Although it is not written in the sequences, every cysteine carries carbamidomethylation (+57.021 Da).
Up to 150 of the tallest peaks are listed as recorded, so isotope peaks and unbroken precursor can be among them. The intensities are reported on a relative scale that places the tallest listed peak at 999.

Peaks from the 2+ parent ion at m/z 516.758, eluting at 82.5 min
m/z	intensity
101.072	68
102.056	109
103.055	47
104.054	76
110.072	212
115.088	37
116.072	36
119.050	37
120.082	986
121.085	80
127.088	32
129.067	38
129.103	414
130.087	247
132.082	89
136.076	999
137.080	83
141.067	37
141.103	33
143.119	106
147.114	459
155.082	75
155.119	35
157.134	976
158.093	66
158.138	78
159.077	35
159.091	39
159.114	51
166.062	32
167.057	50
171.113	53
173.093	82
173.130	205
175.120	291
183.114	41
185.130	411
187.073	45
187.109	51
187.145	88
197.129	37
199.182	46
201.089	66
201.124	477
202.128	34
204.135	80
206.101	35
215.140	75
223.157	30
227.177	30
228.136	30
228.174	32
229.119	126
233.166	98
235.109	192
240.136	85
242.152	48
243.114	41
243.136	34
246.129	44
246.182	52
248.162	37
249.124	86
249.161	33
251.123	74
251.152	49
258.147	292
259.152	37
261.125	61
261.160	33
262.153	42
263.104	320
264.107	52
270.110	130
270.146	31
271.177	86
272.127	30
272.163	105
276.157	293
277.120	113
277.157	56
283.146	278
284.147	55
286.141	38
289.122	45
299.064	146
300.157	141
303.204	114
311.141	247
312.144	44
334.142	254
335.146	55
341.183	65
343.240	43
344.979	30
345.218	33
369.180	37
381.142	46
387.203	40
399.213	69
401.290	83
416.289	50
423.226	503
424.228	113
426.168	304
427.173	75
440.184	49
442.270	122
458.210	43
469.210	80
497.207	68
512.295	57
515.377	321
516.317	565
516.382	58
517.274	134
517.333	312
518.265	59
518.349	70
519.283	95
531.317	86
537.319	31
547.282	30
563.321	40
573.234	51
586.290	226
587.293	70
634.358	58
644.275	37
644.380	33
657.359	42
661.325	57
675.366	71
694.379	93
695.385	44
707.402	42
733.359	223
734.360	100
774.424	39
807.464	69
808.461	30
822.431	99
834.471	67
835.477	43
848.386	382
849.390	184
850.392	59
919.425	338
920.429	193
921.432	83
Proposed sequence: LADFYFEK [0.99]
PTMs: none
Calculated mass: 1031.4964 Da
Explained intensity: 58%
Cleavages seen: 7 of 7
Residues the ladder does not order: none
Fragment assignments: imm(E) (102.056), imm(F) (120.082), imm(F) iso1 (121.085), y1-H2O (129.103), y1-NH3 (130.087), imm(Y) (136.076), imm(Y) iso1 (137.080), y1 (147.114), a2 (157.134), a2 iso1 (158.138), int AD-CO (159.077), b2 (185.130), int AD (187.073), int DF-CO (235.109), int FE-CO (249.124), y2-H2O (258.147), y2-H2O iso1 (259.152), int DF (263.104), int DF iso1 (264.107), a3 (272.163), y2 (276.157), int FE (277.120), y2 iso1 (277.157), int FY-CO (283.146), int FY-CO iso1 (284.147), b3 (300.157), int FY (311.141), int FY iso1 (312.144), int ADF (334.142), int ADF iso1 (335.146), y3 (423.226), y3 iso1 (424.228), int DFY (426.168), int DFY iso1 (427.173), int YFE (440.184), int FYF (458.210), int ADFY (497.207), int DFYF (573.234), y4 (586.290), y4 iso1 (587.293), y5 (733.359), y5 iso1 (734.360), y6 (848.386), y6 iso1 (849.390), y6 iso2 (850.392), y7 (919.425), y7 iso1 (920.429), y7 iso2 (921.432)

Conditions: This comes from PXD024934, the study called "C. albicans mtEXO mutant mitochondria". The sample was prepared from Candida albicans. Conditions of this sample: material: isolated mitochondria; extract: FASP trypsin digest. The digesting enzyme was trypsin. Data were collected with HCD fragmentation on LTQ Orbitrap Elite.